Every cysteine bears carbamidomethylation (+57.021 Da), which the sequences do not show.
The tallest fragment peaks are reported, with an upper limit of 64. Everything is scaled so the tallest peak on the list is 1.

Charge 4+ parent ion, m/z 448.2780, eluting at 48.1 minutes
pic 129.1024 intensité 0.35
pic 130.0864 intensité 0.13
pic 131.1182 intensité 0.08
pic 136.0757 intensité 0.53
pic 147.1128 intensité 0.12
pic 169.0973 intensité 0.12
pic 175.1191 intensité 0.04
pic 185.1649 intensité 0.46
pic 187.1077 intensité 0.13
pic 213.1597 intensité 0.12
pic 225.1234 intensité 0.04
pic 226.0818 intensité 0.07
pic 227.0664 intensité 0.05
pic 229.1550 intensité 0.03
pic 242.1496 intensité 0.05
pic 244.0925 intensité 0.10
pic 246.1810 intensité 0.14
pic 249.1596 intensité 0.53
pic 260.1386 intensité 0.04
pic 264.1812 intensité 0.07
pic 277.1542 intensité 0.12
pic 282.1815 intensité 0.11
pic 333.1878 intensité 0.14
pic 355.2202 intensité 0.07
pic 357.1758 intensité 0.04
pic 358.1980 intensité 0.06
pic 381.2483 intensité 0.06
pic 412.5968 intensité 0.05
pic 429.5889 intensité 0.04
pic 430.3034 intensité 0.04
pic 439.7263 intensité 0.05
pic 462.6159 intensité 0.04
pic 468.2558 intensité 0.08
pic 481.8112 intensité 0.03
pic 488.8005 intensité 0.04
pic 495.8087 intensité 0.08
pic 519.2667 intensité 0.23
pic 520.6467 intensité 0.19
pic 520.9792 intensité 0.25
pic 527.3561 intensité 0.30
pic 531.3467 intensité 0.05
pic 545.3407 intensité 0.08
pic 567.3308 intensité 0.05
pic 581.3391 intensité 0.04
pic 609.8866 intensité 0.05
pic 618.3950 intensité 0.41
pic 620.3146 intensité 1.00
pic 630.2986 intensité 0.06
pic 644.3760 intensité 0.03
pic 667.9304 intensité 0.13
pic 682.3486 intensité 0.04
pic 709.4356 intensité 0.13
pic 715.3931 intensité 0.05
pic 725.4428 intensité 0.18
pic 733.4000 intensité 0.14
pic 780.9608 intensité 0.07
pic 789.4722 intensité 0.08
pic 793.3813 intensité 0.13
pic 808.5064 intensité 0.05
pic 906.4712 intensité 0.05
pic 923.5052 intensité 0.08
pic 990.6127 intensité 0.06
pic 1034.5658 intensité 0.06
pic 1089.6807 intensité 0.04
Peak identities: y1-H2O at 129.10, y1-NH3 at 130.09, y1 at 147.11, a2 at 185.16, b2 at 213.16, y2-NH3 at 229.16, y2 at 246.18, y5++ at 264.18, internal PAI at 282.18, internal LQD at 357.18, internal PAIV at 381.25, y11+++ at 412.60, y4 at 430.30, internal PVRD at 468.26, y5 at 527.36, internal PVRDL at 581.34, y11-NH3++ at 609.89, y11++ at 618.40, y12++ at 667.93, internal PVRDLK at 709.44, y13++ at 725.44, y14-NH3++ at 780.96, y14++ at 789.47
Top candidate: VLQDVPVRDLKPAIVK
Certainty: very strong, 99%
PTMs: none
Molecular formula: C82H144N22O22
Error: +0.2 ppm
Matched intensity: 38%
Backbone bonds with an ion: 8 of 15
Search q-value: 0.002
From protein: Alpha-2-macroglobulin (A2M, P01023)
Location: 1433-1448
Organism: Homo sapiens
Residues the ladder does not order: V1-L2, P6-K11, A13-I14

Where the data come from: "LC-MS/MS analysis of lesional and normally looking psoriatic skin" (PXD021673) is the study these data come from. The sample is from Homo sapiens. Recorded for this sample: material: healthy skin; clinical group: healthy volunteer. The protease used was trypsin. For these measurements the instrument was Q Exactive and fragmentation was done by HCD.